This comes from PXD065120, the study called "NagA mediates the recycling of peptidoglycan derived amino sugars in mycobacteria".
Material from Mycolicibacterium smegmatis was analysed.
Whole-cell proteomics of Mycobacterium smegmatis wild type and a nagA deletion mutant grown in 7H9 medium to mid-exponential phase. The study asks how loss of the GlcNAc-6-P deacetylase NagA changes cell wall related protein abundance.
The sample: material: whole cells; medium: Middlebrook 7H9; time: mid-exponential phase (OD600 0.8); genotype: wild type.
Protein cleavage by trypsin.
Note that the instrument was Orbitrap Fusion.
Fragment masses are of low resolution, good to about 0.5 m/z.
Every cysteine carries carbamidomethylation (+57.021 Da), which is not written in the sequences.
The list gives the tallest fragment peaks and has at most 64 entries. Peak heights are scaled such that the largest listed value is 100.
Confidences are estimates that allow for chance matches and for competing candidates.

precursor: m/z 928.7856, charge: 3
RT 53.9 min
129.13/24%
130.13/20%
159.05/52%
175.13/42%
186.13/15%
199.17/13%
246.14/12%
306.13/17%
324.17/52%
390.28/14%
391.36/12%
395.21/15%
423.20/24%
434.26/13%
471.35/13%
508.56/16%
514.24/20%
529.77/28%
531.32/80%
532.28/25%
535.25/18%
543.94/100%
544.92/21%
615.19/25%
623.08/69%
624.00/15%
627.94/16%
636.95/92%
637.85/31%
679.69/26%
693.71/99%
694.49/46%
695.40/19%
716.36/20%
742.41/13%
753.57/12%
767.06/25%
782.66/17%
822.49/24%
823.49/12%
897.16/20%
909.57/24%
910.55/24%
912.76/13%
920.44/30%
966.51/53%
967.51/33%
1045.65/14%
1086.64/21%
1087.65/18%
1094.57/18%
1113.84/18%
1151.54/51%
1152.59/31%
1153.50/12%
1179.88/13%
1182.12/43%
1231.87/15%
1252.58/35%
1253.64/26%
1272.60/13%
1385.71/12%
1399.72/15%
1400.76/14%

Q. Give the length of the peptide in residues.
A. 25 amino acid residues.

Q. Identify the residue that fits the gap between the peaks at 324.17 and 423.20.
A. Observed difference: 99.03. Matching residue: valine (V). Residue mass: 99.07.

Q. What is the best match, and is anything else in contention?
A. GEHVHRPTTAWLFTGQGSQYPGMAR
Confidence: secure

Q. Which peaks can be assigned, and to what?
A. 159.05 = W immonium, 175.13 = y1, 246.14 = y2, 306.13 = b3-H2O, 324.17 = b3, 395.21 = a4, 423.20 = b4, 434.26 = y4, 508.56 = b9(2+), 514.24 = y5-NH3, 531.32 = y5, 532.28 = y5 iso1, 543.94 = b10(2+), 636.95 = b11(2+), 693.71 = b12(2+), 716.36 = b6, 767.06 = b13(2+), 822.49 = y7, 823.49 = y7 iso1, 909.57 = y8, 966.51 = y9, 967.51 = y9 iso1, 1086.64 = b10, 1094.57 = y10, 1151.54 = y11, 1152.59 = y11 iso1, 1252.58 = y12, 1253.64 = y12 iso1, 1272.60 = b11, 1385.71 = b12, 1399.72 = y13, 1400.76 = y13 iso1

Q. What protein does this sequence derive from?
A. Polyketide synthase (pks, Q3L885), residues 2090 to 2114.

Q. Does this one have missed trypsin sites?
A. Zero missed sites.

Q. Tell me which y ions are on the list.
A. y1, y2, y4, y5, y7, y8, y9, y10, y11, y12 and y13.